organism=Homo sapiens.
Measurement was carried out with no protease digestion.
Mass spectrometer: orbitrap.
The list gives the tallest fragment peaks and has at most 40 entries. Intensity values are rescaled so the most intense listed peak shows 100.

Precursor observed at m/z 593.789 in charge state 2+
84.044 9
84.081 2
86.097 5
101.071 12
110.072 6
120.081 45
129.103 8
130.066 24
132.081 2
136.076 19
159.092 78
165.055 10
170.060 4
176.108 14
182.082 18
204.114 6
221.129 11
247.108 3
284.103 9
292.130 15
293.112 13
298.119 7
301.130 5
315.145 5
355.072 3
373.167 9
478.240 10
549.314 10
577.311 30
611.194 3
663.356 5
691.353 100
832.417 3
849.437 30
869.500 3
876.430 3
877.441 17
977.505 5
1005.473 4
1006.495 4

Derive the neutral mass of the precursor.
The m/z less the proton mass (1.00728), all multiplied by 2, is 1185.563 Da.

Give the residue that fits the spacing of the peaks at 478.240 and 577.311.
Peak-to-peak difference 99.071; matches valine (V), residue mass 99.068.

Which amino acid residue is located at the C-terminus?
That is tyrosine (Y).

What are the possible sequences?
RFSSVNWQY (confidence 99%)

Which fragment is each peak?
| m/z | ion |
|---|---|
| 182.082 | y1+ |
| 478.240 | b4+ |
| 577.311 | b5+ |
| 691.353 | b6+ |
| 877.441 | b7+ |
| 1005.473 | b8+ |
| 292.130 | y2-H2O+ |
| 293.112 | y2-NH3+ |
| 549.314 | a5+ |
| 663.356 | a6+ |
| 849.437 | a7+ |
| 301.130 | internal NW |
| 315.145 | internal WQ |
| 84.044 | Q-NH3 immonium |
| 101.071 | Q immonium |
| 120.081 | F immonium |
| 136.076 | Y immonium |
| 159.092 | W immonium |